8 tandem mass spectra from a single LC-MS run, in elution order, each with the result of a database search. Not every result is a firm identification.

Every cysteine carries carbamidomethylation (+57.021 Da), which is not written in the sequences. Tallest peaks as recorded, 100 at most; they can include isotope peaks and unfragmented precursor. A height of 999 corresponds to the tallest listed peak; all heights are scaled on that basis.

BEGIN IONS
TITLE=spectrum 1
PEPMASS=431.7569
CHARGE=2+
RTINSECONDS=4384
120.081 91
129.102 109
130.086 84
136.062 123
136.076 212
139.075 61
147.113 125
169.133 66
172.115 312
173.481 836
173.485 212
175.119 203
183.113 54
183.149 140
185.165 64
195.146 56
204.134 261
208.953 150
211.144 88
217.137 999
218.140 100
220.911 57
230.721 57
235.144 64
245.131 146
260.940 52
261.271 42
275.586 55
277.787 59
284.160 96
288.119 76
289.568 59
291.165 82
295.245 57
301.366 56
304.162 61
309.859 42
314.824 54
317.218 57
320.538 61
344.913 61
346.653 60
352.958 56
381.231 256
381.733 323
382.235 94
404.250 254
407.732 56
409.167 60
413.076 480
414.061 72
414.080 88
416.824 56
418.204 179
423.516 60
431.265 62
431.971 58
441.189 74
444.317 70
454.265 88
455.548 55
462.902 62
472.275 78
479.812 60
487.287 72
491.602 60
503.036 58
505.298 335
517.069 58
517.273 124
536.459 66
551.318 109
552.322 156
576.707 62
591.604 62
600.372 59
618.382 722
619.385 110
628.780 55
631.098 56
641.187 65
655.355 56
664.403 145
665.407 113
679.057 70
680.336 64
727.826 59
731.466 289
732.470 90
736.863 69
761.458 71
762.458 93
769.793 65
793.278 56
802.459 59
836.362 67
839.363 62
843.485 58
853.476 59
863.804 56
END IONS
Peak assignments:
y1 +K 147.113
y2 +G 204.134
y3 +L 317.218
y4 +S 404.250
y5 +T 505.298
y6 +L 618.382
y7 +L 731.466
b2 +ML 245.131
y1-H2O 129.102
y1-NH3 130.086
y5-H2O 487.287
y6-H2O 600.372
a2 217.137
a2 isotope 218.140
y6 isotope 619.385
y7 isotope 732.470
Putative peptide: MLLTSLGK, very strong

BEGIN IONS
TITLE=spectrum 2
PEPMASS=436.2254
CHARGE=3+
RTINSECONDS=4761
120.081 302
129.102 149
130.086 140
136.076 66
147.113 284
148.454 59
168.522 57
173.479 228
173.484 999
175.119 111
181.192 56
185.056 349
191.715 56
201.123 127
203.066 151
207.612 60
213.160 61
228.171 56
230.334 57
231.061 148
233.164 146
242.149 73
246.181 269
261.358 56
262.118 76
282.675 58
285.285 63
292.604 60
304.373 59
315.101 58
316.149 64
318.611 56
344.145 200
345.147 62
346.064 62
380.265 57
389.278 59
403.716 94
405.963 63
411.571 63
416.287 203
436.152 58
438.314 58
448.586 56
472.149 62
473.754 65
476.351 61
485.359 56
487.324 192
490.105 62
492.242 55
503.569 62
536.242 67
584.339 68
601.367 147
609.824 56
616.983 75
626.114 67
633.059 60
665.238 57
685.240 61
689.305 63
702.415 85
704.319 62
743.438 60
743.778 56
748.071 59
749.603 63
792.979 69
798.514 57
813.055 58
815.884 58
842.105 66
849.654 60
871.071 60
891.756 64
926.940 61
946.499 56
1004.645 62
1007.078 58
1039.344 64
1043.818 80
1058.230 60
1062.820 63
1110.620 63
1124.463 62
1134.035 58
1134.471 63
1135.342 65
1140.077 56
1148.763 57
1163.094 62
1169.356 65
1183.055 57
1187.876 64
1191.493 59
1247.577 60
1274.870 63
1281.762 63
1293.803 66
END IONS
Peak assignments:
y1 +K 147.113
y2 +V 246.181
y4 +GI 416.287
y5 +A 487.324
y6 +N 601.367
y7 +T 702.415
b2 +DD 231.061
b3 +L 344.145
y1-H2O 129.102
y1-NH3 130.086
y2-H2O 228.171
y6-NH3 584.339
y9-NH3 946.499
y9-NH3^2 473.754
a2 203.066
a3 316.149
AGI internal 242.149
imm. F 120.081
b3 isotope 345.147
Putative peptide: DDLFNTNAGIVK, very strong

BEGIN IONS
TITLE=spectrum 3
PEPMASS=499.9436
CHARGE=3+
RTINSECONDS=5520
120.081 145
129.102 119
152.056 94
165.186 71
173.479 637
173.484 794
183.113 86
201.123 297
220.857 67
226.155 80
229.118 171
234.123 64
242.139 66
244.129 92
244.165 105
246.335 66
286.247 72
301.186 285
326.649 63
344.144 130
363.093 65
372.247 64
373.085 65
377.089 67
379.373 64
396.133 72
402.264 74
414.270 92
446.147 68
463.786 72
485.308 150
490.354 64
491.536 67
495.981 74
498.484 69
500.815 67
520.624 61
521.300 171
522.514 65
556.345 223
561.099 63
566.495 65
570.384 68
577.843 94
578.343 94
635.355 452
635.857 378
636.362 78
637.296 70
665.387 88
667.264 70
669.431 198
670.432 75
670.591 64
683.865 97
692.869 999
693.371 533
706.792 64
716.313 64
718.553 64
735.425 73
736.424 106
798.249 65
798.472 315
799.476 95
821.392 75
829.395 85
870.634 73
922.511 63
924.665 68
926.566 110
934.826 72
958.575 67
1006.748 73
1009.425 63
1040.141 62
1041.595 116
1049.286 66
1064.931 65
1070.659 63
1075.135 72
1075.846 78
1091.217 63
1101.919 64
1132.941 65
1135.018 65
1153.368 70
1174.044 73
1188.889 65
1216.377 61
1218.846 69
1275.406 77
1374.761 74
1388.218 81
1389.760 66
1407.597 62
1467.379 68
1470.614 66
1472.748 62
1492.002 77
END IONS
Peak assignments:
y2 +PK 244.165
y3 +G 301.186
y4 +L 414.270
y5 +A 485.308
y6 +A 556.345
y7 +L 669.431
y8 +E 798.472
y9 +K 926.566
y9^2 463.786
y10 +D 1041.595
y10^2 521.300
y11^2 +L 577.843
y12^2 +D 635.355
y13^2 +D 692.869
b2 +ID 229.118
b3 +D 344.144
b7 829.395
y1-H2O 129.102
y2-H2O 226.155
y13-H2O^2 683.865
a2 201.123
y11^2 isotope 578.343
y12^2 isotope 635.857
y12^2 2nd isotope 636.362
y7 isotope 670.432
y13^2 isotope 693.371
y8 isotope 799.476
Putative peptide: IDDLDKELAALGPK, very strong

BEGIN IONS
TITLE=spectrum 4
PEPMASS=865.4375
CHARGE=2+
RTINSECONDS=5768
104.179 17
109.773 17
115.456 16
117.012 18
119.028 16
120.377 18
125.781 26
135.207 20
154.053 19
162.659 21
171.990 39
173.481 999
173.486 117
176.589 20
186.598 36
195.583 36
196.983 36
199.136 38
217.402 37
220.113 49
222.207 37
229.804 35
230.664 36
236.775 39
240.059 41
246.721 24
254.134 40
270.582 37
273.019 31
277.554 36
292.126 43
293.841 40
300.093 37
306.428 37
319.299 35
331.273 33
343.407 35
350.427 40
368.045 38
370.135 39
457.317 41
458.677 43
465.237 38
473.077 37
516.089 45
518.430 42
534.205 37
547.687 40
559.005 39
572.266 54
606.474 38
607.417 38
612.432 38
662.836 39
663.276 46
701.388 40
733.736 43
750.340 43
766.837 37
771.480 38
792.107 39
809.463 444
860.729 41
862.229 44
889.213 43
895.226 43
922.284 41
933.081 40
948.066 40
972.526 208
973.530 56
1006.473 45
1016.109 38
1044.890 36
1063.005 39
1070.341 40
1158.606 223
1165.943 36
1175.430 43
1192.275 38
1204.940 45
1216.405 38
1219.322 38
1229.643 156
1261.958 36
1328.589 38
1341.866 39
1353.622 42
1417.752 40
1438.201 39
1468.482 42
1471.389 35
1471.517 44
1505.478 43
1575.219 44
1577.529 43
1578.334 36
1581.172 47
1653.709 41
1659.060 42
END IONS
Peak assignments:
y7 809.463
y8 +Y 972.526
y9 +W 1158.606
y10 +A 1229.643
b6 572.266
y8 isotope 973.530
Putative peptide: DGSIQAWYPNNPVLR, strong

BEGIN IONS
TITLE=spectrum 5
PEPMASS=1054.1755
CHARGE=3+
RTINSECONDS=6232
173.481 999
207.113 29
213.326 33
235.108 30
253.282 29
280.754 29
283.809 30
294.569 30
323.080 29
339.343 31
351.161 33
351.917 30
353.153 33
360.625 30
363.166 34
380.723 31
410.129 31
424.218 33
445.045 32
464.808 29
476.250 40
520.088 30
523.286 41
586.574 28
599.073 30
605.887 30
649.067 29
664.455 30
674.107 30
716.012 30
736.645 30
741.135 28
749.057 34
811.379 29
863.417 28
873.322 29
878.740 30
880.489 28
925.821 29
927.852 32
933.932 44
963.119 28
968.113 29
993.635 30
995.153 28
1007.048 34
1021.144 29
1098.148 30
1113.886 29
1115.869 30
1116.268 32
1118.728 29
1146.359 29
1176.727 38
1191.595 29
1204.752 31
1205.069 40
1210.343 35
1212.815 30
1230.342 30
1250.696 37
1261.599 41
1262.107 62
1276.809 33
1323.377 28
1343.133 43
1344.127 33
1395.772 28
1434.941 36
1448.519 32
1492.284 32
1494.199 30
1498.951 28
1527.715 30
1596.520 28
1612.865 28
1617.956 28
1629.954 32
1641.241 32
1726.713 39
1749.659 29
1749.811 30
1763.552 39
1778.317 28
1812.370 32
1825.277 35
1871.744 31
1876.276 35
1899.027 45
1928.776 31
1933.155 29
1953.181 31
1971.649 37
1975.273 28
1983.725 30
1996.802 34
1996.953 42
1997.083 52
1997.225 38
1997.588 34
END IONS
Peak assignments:
y4 424.218
y5 +V 523.286
y25^2 1261.599
y26^2 +Y 1343.133
b2 +SF 235.108
b3 +Q 363.166
b4 +L 476.250
a2 207.113
y25^2 isotope 1262.107
Putative peptide: SFQLYGGGVYDDPTCGTSLNHGVLVVGYGK, weak

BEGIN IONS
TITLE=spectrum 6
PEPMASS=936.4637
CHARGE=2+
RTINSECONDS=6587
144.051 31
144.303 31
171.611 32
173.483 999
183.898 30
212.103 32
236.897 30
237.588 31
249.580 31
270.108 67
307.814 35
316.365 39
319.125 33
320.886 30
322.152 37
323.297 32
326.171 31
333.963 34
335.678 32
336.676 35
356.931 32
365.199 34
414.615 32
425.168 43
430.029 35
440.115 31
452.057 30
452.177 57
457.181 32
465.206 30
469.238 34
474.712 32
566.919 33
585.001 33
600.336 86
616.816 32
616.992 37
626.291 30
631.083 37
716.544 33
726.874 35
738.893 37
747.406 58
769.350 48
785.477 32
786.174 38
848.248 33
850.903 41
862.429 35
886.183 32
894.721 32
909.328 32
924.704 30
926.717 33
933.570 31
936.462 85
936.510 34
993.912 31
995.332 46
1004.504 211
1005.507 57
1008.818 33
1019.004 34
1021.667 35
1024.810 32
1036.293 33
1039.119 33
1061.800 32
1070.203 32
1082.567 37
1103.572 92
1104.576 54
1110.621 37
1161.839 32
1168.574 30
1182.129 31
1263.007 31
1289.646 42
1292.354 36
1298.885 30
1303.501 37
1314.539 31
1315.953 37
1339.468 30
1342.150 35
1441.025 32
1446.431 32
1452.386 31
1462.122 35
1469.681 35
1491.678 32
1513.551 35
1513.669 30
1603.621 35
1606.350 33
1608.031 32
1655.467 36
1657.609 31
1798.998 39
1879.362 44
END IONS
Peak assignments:
y5 600.336
y6 +F 747.406
y7 +D 862.429
y9 +AA 1004.504
y10 +V 1103.572
y11 +W 1289.646
b7 769.350
precursor^2 936.462
y9 isotope 1005.507
y10 isotope 1104.576
Putative peptide: IEGPDAWVAADFPNLEK, strong

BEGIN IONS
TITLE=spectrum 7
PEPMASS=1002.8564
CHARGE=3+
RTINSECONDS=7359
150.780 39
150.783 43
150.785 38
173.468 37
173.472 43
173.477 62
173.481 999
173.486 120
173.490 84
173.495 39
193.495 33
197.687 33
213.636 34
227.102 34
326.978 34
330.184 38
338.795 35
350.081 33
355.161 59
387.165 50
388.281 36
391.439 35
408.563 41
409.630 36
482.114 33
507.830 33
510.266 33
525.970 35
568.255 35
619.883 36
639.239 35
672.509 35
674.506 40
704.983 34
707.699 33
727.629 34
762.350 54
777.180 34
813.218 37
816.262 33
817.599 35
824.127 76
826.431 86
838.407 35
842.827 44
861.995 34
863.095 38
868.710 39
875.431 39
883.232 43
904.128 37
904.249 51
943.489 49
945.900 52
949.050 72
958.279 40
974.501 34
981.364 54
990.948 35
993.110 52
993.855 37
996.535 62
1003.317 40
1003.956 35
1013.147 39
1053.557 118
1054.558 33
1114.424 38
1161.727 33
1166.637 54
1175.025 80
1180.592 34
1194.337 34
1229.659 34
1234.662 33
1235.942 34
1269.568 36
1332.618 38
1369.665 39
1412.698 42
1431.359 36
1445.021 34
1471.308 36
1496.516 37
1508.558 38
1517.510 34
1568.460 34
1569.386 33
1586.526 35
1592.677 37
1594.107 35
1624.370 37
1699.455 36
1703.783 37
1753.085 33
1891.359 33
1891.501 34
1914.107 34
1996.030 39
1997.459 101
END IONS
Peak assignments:
y7 826.431
y9 +GI 996.535
y10 +G 1053.557
y11 +L 1166.637
b6 762.350
b7 +L 875.431
b8 +V 974.501
y10 isotope 1054.558
Putative peptide: LCEPVYLVEIQAPEQALGGIYSTLNTK, strong

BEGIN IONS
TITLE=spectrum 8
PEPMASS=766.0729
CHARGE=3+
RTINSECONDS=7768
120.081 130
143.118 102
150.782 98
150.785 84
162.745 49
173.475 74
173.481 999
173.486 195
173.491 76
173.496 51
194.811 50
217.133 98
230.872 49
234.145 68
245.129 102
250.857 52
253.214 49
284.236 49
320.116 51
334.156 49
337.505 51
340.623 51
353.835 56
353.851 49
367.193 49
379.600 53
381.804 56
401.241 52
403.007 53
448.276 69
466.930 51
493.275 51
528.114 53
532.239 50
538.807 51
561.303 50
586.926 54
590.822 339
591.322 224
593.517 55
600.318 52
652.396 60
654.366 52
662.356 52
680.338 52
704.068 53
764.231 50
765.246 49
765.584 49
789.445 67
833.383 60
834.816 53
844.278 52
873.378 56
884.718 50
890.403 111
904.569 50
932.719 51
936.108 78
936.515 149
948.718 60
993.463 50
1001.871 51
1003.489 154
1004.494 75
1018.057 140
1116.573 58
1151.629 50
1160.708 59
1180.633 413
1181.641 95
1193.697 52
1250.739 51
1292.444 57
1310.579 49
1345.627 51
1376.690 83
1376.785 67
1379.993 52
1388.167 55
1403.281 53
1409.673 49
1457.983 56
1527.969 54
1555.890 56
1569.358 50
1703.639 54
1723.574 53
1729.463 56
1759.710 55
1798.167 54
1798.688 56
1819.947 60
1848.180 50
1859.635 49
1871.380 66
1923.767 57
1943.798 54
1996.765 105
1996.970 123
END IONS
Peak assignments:
y2 +SK 234.145
y4 +TL 448.276
y7 +QNV 789.445
y8 +F 936.515
y10 +PF 1180.633
y10^2 590.822
b7 890.403
b8 +I 1003.489
b9 +I 1116.573
b7-NH3 873.378
a2 143.118
VTLS internal 401.241
imm. F 120.081
y10^2 isotope 591.322
b8 isotope 1004.494
y10 isotope 1181.641
Putative peptide: GIFWQEEIIPFFQNVTLSK, strong

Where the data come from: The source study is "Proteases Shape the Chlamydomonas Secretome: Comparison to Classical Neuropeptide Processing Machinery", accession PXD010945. The origin of the sample is Chlamydomonas reinhardtii. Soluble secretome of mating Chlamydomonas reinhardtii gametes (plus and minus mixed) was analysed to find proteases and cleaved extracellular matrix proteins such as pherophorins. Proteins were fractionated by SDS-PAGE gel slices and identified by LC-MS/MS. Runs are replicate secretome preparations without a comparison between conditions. Conditions of this sample: material: soluble secretome of mating gametes; extract: SDS-PAGE gel slice, tryptic digest. Proteins were subjected to digestion with trypsin. For these measurements the instrument was Orbitrap Fusion and fragmentation was done by HCD.